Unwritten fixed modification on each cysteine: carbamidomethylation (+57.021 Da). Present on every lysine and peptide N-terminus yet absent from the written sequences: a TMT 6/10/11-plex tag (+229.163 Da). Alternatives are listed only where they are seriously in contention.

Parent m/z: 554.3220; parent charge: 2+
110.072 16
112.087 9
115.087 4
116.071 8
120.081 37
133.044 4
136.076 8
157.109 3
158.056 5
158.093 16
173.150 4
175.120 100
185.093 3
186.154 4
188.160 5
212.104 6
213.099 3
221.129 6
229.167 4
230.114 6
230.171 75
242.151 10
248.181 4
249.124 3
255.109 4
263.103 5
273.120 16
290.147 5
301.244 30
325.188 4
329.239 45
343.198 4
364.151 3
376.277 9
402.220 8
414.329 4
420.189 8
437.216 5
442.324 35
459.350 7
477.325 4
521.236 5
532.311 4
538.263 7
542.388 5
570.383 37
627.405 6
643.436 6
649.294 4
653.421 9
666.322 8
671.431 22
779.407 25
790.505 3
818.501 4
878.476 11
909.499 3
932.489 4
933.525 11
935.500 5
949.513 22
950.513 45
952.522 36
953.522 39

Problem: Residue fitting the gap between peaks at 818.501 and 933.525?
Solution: Subtraction gives 115.024, which matches the residue mass of asparagine (N) with deamidation (115.027).

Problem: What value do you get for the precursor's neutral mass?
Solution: In daltons, 1106.629, from (m/z − 1.00728) × 2.

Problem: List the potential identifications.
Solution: VIQTFN[+0.9840]R
Estimated confidence: firm, 99%

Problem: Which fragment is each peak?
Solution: immonium R-NH3 (112.09), immonium F (120.08), y1-H2O (157.11), y1-NH3 (158.09), y1 (175.12), internal QT-H2O (212.10), internal TF-CO (221.13), internal QT (230.11), tag ion (230.17), internal IQ (242.15), internal TF (249.12), internal FN[+0.9840] (263.10), y2-NH3 (273.12), y2 (290.15), a1 (301.24), internal IQT-H2O (325.19), b1 (329.24), internal IQT (343.20), internal TFN[+0.9840] (364.15), a2 (414.33), y3-NH3 (420.19), y3 (437.22), b2 (442.32), y4-NH3 (521.24), y4 (538.26), a3 (542.39), b3 (570.38), a4 (643.44), y5-NH3 (649.29), b4-H2O (653.42), y5 (666.32), b4 (671.43), y6 (779.41), a5 (790.51), b5 (818.50), b6 (933.53)

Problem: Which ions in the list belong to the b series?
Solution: b1, b2, b3, b4, b5 and b6.

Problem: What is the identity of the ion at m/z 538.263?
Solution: Peak at m/z 538.263, assigned y4: the last 4 residues (TFNR), charge 1+.

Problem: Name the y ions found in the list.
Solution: y1, y2, y3, y4, y5 and y6.